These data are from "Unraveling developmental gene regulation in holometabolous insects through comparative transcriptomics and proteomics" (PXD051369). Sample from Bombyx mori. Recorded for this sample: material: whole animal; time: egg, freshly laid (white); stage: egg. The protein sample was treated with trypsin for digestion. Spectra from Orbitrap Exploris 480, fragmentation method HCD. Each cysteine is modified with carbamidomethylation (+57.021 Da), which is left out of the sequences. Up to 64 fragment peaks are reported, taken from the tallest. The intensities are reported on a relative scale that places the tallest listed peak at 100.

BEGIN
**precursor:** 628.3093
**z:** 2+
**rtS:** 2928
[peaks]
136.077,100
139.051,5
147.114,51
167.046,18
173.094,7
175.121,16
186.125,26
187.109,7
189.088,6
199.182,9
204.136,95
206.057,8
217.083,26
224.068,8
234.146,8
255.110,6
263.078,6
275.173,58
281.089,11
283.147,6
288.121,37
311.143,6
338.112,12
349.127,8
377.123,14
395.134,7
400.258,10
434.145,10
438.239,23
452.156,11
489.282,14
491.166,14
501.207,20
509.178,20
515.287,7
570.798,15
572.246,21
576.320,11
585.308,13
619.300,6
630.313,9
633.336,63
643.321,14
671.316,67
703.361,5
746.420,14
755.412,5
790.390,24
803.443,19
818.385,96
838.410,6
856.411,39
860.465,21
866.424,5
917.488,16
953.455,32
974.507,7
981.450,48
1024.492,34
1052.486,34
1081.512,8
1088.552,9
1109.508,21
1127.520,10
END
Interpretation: DRNDAVFYAGK (near certain)
Chemical formula: C55H82N16O18
Calculated mass: 1254.5993 Da
Precursor mass error: +3.8 ppm
Matched intensity: 61%
Bonds covered: 8 of 10
Precursor neutral mass: 1254.604 Da
Peak labels: imm(Y) 136.08, y1 147.11, y2-H2O 186.13, y2-NH3 187.11, y2 204.14, b2-NH3 255.11, y3 275.17, internal FY-CO 283.15, internal FY 311.14, y4 438.24, b4 501.21, y10^2 570.80, b5 572.25, y5 585.31, precursor-H2O^2 619.30, a6 643.32, b6 671.32, y7 755.41, a7 790.39, b7 818.39, a8 953.46, b8 981.45, a9 1024.49, b9 1052.49, a10 1081.51, b10 1109.51